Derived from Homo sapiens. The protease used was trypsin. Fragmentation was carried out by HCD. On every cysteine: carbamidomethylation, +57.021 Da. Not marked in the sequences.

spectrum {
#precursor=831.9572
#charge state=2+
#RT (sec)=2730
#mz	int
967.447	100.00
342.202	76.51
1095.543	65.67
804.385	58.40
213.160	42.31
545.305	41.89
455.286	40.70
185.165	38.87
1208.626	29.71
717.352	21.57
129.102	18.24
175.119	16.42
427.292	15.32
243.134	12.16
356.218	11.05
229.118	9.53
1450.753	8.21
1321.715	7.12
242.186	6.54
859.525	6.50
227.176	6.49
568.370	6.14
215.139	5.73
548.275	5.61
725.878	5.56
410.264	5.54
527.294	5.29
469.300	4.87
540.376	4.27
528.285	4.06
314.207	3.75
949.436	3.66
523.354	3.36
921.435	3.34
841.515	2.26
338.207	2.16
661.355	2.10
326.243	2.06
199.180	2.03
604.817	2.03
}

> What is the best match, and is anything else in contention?
IVELLKYSGDQLER, 0.99

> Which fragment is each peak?
175.119,y1
185.165,a2
199.180,internal LL-CO
213.160,b2
215.139,internal EL-CO
227.176,internal LL
229.118,internal VE
242.186,internal LK
243.134,internal EL
314.207,a3
338.207,internal ELL-H2O
342.202,b3
356.218,internal ELL
427.292,a4
455.286,b4
527.294,y4-H2O
540.376,a5
545.305,y4
548.275,y9 2+
568.370,b5
604.817,y10 2+
661.355,y11 2+
717.352,y6
725.878,y12 2+
804.385,y7
841.515,b7-H2O
859.525,b7
949.436,y8-H2O
967.447,y8
1095.543,y9
1208.626,y10
1321.715,y11
1450.753,y12

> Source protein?
Apoptosis facilitator Bcl-2-like protein 14 (BCL2L14, Q9BZR8), residues 212 to 225.

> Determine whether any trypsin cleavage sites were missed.
Cleavage did not occur after K6; the total is 1.